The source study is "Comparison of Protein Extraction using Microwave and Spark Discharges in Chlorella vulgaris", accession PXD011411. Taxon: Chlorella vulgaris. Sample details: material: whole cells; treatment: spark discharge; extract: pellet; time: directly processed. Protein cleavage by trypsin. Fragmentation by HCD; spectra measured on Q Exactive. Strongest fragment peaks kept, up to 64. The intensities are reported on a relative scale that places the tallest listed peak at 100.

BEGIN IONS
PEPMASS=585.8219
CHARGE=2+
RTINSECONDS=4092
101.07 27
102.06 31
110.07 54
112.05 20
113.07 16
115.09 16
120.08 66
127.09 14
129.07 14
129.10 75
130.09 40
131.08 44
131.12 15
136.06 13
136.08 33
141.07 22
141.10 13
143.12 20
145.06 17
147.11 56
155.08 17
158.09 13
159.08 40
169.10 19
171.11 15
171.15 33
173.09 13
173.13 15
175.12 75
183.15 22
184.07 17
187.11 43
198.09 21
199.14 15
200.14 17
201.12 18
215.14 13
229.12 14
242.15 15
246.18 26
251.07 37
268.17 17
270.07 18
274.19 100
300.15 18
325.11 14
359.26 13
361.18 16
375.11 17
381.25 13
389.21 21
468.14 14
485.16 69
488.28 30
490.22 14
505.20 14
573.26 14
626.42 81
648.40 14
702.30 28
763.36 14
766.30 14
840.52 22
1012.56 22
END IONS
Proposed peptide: ASGDN(deam)VGPLLVK
Estimated confidence: 0.95
Molecular formula: C51H87N13O18
Theoretical neutral mass: 1169.6292 Da
Share of listed intensity explained: 30%
Bond coverage: 6 of 11
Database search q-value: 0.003
From protein: Iron-binding zinc finger CDGSH type domain-containing protein (D9Q98_003208, A0A9D4TSB6)
Position in protein: 87-98
Taxon: Chlorella vulgaris
Assigned peaks: y1-18 = 129.10, y1-17 = 130.09, a2 = 131.08, b2-18 = 141.07, y1 = 147.11, b2 = 159.08, b3-18 = 198.09, y2 = 246.18, GPL internal = 268.17, y3 = 359.26, SGDN(deam) internal = 375.11, GPLL internal = 381.25, y6 = 626.42, y8 = 840.52, y10 = 1012.56